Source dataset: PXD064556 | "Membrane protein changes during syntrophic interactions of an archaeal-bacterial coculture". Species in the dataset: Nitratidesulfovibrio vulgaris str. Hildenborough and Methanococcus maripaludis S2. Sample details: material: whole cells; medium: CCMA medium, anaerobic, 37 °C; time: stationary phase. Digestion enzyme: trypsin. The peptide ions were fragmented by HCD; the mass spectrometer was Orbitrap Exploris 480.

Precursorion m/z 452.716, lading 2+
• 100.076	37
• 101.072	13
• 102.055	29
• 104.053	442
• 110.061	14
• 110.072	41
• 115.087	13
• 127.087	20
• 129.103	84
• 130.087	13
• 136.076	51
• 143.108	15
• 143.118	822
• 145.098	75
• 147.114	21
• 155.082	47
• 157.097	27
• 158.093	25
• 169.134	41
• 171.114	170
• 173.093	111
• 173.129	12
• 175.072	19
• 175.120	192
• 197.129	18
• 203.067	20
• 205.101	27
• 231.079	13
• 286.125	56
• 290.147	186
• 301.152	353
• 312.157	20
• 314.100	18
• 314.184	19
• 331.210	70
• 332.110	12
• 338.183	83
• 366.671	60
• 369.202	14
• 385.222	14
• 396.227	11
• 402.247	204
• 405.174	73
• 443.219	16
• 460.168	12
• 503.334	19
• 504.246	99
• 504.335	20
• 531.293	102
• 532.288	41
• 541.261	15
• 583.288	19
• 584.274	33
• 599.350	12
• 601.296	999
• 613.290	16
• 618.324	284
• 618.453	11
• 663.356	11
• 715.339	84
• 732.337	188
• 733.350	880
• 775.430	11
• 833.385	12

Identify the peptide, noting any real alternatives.
ATMPVDDR - 99%

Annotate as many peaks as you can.
601.296 = y5, 104.053 = Imm-M, 301.152 = y5^2, 175.120 = y1, 732.337 = y6, 290.147 = y2, 173.093 = b2, 504.246 = y4, 145.098 = a2, 405.174 = y3, 366.671 = y6^2, 286.125 = b3-18, 155.082 = b2-18, 169.134 = int. PV-28, 584.274 = y5-17, 158.093 = y1-17, 312.157 = int. PVD, 583.288 = y5-18, 197.129 = int. PV, 833.385 = y7

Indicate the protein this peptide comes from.
Phenylacetic acid degradation protein PaaI (DVU_0601, Q72EH7, Nitratidesulfovibrio vulgaris), residues 34 to 41.

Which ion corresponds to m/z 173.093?
The ion b2 accounts for m/z 173.093: the first 2 residues (AT), charge 1+.

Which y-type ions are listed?
y1, y2, y3, y4, y5, y6 and y7.

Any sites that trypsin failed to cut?
The peptide contains none.